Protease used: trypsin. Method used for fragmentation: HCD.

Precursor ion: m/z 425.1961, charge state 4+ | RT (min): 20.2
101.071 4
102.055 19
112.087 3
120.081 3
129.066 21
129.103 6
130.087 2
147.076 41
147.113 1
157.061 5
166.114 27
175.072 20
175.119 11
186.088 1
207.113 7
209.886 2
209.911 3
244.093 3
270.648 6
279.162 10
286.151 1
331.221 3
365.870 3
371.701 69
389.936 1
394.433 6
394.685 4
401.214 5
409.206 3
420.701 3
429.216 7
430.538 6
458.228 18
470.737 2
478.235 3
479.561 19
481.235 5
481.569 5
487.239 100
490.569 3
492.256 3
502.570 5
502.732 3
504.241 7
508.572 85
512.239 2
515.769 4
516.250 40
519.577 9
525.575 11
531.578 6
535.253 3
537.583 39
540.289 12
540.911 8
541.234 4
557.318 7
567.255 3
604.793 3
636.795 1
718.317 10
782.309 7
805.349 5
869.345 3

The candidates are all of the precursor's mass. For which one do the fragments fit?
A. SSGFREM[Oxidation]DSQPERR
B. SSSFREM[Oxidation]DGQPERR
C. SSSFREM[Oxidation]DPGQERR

B

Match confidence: 99%
Annotation: 175.12 = y1 | 331.22 = y2 | 166.11 = y2²⁺ | 557.32 = y4 | 279.16 = y4²⁺ | 371.70 = y6²⁺ | 429.22 = y7²⁺ | 502.73 = y8²⁺ | 567.26 = y9²⁺ | 430.54 = y10³⁺ | 479.56 = y11³⁺ | 508.57 = y12³⁺ | 537.58 = y13³⁺ | 175.07 = b2 | 540.29 = y4-NH3 | 270.65 = y4-NH3²⁺ | 470.74 = y8-CH4SO²⁺ | 535.25 = y9-CH4SO²⁺ | 636.80 = y10-NH3²⁺ | 157.06 = b2-H2O | 244.09 = b3-H2O | 147.08 = a2 | 186.09 = GQ internal | 286.15 = RE internal | 101.07 = imm. Q | 102.06 = imm. E | 112.09 = imm. R-NH3 | 120.08 = imm. F